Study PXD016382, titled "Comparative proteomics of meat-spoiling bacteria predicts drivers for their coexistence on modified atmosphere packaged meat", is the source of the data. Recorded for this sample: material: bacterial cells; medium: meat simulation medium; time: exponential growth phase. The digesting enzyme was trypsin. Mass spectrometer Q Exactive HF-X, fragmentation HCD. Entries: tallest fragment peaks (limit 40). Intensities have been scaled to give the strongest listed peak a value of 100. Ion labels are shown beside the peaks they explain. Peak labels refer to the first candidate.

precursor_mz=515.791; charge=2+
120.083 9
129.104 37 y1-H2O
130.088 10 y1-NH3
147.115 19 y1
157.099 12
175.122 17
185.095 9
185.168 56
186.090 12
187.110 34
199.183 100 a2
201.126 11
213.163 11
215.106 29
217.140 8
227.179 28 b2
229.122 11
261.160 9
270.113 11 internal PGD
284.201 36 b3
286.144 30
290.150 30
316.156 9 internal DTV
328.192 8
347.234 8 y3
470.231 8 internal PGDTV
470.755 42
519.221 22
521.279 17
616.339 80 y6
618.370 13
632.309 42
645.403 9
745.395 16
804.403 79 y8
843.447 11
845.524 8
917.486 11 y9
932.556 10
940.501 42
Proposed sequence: IIGMPGDTVK
Match confidence: 0.99
Close rivals: none
Mods: none
Molecular formula: C45H79N11O14S
Matched intensity: 45%
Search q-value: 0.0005
Measured neutral mass: 1029.567 Da